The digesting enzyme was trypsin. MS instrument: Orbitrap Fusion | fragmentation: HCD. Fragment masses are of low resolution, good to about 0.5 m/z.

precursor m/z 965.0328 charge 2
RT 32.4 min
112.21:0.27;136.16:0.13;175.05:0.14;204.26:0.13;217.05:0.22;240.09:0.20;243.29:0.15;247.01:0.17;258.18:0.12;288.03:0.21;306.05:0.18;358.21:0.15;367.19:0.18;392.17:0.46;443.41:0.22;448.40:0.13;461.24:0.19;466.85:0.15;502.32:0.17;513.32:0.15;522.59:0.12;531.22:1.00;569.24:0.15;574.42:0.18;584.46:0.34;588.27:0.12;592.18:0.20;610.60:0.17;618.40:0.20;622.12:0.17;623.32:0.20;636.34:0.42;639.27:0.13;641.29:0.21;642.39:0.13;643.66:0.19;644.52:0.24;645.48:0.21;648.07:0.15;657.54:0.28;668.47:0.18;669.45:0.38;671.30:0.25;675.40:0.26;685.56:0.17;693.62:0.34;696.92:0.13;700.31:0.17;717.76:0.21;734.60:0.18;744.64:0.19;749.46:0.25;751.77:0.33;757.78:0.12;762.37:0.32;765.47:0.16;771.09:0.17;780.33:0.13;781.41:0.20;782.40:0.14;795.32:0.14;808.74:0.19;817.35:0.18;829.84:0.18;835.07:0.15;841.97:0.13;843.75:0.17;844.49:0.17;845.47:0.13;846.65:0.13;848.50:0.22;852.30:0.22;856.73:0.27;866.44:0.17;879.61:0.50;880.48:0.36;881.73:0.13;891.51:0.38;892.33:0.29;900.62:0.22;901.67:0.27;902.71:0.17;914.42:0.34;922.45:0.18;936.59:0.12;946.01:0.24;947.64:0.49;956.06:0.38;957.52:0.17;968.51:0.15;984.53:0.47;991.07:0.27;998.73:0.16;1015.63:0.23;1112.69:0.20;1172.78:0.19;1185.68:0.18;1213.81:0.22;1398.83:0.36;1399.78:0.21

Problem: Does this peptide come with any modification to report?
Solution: Nope.

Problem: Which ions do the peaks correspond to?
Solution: 531.22 y5, 644.52 y6 +I, 984.53 y10, 1112.69 y11 +K, 1213.81 y12 +T, 243.29 b2 +IE, 588.27 b5 +SEE, 817.35 b7 +KT, 1398.83 b13, 956.06 precursor-18(2+), 1399.78 b13 isotope

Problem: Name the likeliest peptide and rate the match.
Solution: {"IESEEKTKGGIIIPDTAK": "95%"}

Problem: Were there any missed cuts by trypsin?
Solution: Count: 2. Location: after K6 and K8.